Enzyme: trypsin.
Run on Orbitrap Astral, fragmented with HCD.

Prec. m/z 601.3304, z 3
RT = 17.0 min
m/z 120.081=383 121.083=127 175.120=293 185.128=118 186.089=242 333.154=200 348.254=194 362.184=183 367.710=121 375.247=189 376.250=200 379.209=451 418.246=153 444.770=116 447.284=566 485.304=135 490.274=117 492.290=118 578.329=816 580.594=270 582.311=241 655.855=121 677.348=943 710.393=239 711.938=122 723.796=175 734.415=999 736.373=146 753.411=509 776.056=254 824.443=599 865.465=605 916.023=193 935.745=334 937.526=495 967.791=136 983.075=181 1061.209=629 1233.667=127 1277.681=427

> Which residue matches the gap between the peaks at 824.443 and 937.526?
The distance between the peaks is 113.083, which fits the residue mass of leucine or isoleucine (L/I), 113.084.

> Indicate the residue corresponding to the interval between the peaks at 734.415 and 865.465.
The residue mass of methionine (M) is 131.040, which matches the gap of 131.050.

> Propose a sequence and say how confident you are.
[+304.2071]-AAMVGMLANFLGFR, 0.99

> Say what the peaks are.
175.120 is y1 +R, 379.209 is y3 +GF, 492.290 is y4 +L, 753.411 is y6 +NF, 824.443 is y7 +A, 937.526 is y8 +L, 376.250 is b1 +[+304.2071]-A, 447.284 is b2 +A, 578.329 is b3 +M, 734.415 is b5 +VG, 865.465 is b6 +M, 362.184 is y3-17, 736.373 is y6-17, 348.254 is a1, 185.128 is int. LA, 186.089 is int. AN, 333.154 is int. ANF, 120.081 is F immonium

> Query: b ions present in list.
b1, b2, b3, b5 and b6.

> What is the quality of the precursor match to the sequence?
Computed m/z 601.3307, giving -0.5 ppm error.

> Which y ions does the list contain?
y1, y3, y4, y6, y7 and y8.

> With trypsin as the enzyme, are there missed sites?
There are none.